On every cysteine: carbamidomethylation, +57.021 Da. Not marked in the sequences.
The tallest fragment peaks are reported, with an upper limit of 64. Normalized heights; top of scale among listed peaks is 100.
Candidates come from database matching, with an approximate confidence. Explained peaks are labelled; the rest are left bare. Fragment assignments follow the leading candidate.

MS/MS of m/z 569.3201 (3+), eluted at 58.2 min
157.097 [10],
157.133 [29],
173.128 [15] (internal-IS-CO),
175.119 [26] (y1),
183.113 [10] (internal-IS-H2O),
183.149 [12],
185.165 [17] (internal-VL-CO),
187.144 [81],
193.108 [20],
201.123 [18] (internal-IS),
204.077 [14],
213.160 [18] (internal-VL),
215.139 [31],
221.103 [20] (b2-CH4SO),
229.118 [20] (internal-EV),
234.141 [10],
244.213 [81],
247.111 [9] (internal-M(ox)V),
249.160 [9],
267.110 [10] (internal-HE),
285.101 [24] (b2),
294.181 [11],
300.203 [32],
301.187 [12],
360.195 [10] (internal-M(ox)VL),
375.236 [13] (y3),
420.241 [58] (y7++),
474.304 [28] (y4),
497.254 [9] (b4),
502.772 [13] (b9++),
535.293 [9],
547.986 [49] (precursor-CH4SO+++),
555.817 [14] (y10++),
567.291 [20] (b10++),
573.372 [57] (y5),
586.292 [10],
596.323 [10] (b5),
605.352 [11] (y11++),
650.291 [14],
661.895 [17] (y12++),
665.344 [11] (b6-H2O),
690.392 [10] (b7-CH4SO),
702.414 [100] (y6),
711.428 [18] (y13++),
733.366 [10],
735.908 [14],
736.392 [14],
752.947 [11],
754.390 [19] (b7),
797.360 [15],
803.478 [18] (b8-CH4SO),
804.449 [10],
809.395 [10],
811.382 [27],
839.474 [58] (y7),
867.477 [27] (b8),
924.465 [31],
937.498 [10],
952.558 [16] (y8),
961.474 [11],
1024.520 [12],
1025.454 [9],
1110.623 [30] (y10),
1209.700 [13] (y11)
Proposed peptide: HM(ox)VLVSALHEVVISR (0.99)
Modifications: oxidation on M2
Calculated mass: 1704.9345 Da
Precursor mass error: +2.3 ppm
Bonds covered: 11 of 14
From protein: VPS9 domain-containing protein (EHI_163600, C4M3U1)
Residues: 21-35
Observed mass: 1704.938 Da
Residues whose order the peaks leave open: H1-M2, S6-A7, I13-S14

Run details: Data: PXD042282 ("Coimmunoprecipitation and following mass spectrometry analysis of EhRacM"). Species of origin: Entamoeba histolytica HM-1:IMSS. Recorded for this sample: strain: HM-1:IMSS; material: trophozoites; genotype: empty vector (pEhEx-HA mock); treatment: DSP crosslinking; medium: BIS medium; extract: anti-HA co-immunoprecipitation eluate. Proteins were cut into peptides with trypsin. The instrument was Orbitrap Fusion Lumos.